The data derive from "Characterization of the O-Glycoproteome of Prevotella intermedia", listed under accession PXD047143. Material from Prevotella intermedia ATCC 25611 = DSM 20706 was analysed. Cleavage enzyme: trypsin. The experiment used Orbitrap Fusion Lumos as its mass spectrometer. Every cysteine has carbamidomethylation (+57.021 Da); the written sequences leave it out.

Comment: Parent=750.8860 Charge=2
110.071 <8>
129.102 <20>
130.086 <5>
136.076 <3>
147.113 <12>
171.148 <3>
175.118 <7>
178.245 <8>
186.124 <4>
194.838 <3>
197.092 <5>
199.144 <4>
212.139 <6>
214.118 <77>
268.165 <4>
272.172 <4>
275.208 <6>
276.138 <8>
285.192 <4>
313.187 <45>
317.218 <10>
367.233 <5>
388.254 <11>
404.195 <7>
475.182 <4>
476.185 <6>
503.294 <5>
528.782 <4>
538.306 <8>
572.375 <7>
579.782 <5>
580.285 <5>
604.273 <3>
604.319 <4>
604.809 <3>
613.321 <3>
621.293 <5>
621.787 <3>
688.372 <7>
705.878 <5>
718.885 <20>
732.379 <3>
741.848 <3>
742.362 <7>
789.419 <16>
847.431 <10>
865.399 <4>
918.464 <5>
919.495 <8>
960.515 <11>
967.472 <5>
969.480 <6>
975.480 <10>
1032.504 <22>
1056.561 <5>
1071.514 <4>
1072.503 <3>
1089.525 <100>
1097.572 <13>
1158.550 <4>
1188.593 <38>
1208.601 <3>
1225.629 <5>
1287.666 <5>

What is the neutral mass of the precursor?
A neutral mass of 1499.757 Da follows from (m/z − 1.00728) × 2.

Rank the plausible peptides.
1. M[+15.9949]KQHLCDALAGLK (prob. 99%)

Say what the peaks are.
  147.113 y1+
  317.218 y3+
  388.254 y4+
  572.375 y6+
  847.431 y8+
  960.515 y9+
  1097.572 y10+
  1225.629 y11+
  613.321 y11++
  276.138 b2+
  404.195 b3+
  621.293 b11++
  129.102 y1-H2O+
  130.086 y1-NH3+
  1208.601 y11-NH3+
  604.319 y11-H2O++
  604.809 y11-NH3++
  212.139 b2-CH4SO+
  865.399 b7-CH4SO+
  718.885 precursor-CH4SO++
  313.187 int. ALAG
  110.071 immonium H

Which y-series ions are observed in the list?
y1, y3, y4, y6, y8, y9, y10 and y11.

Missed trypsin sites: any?
No cut occurred after K2, so the count is 1.